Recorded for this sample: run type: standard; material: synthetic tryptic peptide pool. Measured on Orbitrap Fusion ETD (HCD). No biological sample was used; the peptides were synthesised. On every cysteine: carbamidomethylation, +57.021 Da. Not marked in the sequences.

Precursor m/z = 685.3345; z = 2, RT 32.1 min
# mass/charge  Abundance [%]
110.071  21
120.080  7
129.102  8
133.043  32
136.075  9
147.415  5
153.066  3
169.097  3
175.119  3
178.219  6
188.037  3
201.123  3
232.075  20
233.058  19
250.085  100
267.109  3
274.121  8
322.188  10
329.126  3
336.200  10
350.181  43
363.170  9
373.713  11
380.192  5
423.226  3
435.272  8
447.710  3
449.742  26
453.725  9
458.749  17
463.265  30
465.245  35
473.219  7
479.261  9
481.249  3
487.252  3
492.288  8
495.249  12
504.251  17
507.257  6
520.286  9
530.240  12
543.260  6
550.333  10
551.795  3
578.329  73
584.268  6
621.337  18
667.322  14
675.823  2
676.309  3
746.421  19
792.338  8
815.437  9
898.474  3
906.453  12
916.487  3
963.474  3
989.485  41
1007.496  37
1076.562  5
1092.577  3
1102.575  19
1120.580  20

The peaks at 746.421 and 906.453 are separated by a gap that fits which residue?
Delta = 160.032; match: cysteine (C) with carbamidomethylation (residue mass 160.031).

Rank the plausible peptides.
#1 VVHELPACTLCA - firm

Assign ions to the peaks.
y2 at 250.09, y3 at 363.17, y7 at 792.34, b3 at 336.20, b4 at 465.25, b5 at 578.33, b7 at 746.42, b7^2+ at 373.71, b8 at 906.45, b8^2+ at 453.73, b9 at 1007.50, b9^2+ at 504.25, b10 at 1120.58, y2-H2O at 232.08, b9-H2O at 989.49, b9-H2O^2+ at 495.25, b10-H2O at 1102.58, b10-H2O^2+ at 551.80, a5 at 550.33, a10 at 1092.58, PA internal at 169.10, HE internal at 267.11, LC internal at 274.12, PAC internal at 329.13, HEL internal at 380.19, VHEL internal at 479.26, PACTL internal at 543.26, imm(H) at 110.07, imm(C(cam)) at 133.04

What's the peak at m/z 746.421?
m/z: 746.421 | Ion: b7 | Description: the first 7 residues (VVHELPA), charge 1+

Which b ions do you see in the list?
b3, b4, b5, b7, b8, b9 and b10.